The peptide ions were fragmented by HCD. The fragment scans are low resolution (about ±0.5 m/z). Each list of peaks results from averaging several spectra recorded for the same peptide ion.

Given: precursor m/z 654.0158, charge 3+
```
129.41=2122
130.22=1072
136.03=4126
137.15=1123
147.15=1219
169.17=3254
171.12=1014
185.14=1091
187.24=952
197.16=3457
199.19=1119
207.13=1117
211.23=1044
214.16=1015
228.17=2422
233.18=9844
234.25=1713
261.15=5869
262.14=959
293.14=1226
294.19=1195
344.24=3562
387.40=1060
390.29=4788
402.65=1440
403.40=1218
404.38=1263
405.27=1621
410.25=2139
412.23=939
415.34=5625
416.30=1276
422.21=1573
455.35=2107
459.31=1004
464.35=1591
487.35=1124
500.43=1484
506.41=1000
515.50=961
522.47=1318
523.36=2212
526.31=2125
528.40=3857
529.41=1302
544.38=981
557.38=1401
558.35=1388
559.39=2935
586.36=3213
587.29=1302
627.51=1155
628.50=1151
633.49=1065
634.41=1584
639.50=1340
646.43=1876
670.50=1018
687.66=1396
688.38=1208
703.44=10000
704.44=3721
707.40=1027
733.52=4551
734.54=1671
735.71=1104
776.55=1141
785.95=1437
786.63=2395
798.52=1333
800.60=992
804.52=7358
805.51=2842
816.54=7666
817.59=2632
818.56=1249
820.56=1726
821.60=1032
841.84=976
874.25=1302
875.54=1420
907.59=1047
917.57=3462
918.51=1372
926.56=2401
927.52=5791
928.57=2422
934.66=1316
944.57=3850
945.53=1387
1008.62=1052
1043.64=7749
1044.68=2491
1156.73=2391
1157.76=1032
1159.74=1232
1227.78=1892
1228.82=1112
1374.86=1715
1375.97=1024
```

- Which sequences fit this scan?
  PYEPVFAIVQIGSHQFK
Reliability: 0.99

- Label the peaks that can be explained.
  136.03 immonium Y; 147.15 y1; 233.18 a2; 261.15 b2; 390.29 b3; 405.27 y3-NH3; 422.21 y3; 487.35 b4; 522.47 y9 2+; 559.39 y4; 586.36 b5; 587.29 b5 13C; 646.43 y5; 703.44 y6; 704.44 y6 13C; 733.52 b6; 734.54 b6 13C; 785.95 y14 2+; 798.52 y7-H2O; 804.52 b7; 805.51 b7 13C; 816.54 y7; 817.59 y7 13C; 907.59 b16 2+; 917.57 b8; 918.51 b8 13C; 944.57 y8; 945.53 y8 13C; 1043.64 y9; 1044.68 y9 13C; 1156.73 y10; 1157.76 y10 13C; 1227.78 y11; 1228.82 y11 13C; 1374.86 y12; 1375.97 y12 13C

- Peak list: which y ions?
  y1, y3, y4, y5, y6, y7, y8, y9, y10, y11, y12 and y14.